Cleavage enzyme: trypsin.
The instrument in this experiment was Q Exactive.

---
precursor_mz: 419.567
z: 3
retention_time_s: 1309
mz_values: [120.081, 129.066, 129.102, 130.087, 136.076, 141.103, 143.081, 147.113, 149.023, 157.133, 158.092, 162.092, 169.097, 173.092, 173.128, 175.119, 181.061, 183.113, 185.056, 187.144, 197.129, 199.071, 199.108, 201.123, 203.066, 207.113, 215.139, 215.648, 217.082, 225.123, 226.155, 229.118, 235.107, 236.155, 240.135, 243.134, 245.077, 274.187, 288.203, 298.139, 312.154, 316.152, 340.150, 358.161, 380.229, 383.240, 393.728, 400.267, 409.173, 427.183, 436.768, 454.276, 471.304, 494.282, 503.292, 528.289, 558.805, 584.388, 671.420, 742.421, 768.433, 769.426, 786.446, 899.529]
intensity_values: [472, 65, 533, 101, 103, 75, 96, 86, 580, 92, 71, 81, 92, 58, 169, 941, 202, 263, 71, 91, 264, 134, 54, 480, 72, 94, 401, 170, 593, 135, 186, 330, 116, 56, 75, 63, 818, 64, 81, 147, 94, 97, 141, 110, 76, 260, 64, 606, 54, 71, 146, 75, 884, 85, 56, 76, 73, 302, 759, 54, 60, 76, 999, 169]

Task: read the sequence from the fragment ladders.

The precursor, m/z 419.567 with charge state 3+, has neutral mass 1255.679 Da.

Here is the y series, read from the C-terminus and starting from water plus a proton (19.018):
y1 175.119: +156.101 = R
y3 400.267: +225.148 = maybe K + P; order not shown
y4 471.304: +71.037 = A
y5 584.388: +113.084 = L/I
y6 671.420: +87.032 = S
y7 786.446: +115.026 = D
y8 899.529: +113.083 = L/I
Step from the final y ion to the whole peptide (MH+): 357.16 = a gap, left open

Start at 1.007 (a proton) and follow the b series from the N-terminus:
b2 229.118: +228.111 = maybe D + L/I, or E + V, or M + P; order not shown
b3 358.161: +129.043 = E

What the steps support is <228.111>ELDSLA<225.148>R; they leave the rest open. Mass does not tell L from I, so L stands for either.

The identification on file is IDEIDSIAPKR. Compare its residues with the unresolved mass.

- ID: calculated 228.111, observed 228.111
- PK: calculated 225.148, observed 225.148
Its calculated mass is 1255.677 Da, and the precursor gives 1255.679.

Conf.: firm
Fragment matches: {"141.103": "int AP-CO", "158.092": "y1-NH3", "169.097": "int AP", "175.119": "y1", "185.056": "int DS-H2O", "201.123": "a2", "203.066": "int DS", "215.139": "int EI-CO", "217.082": "int DE-CO", "225.123": "int EI-H2O", "226.155": "int PK", "229.118": "b2", "236.155": "y4++", "243.134": "int EI", "245.077": "int DE", "298.139": "int IDS-H2O", "316.152": "int IDS", "340.150": "b3-H2O", "358.161": "b3", "383.240": "y3-NH3", "393.728": "y7++", "400.267": "y3", "454.276": "y4-NH3", "471.304": "y4", "584.388": "y5", "671.420": "y6", "768.433": "y7-H2O", "769.426": "y7-NH3", "786.446": "y7", "899.529": "y8"}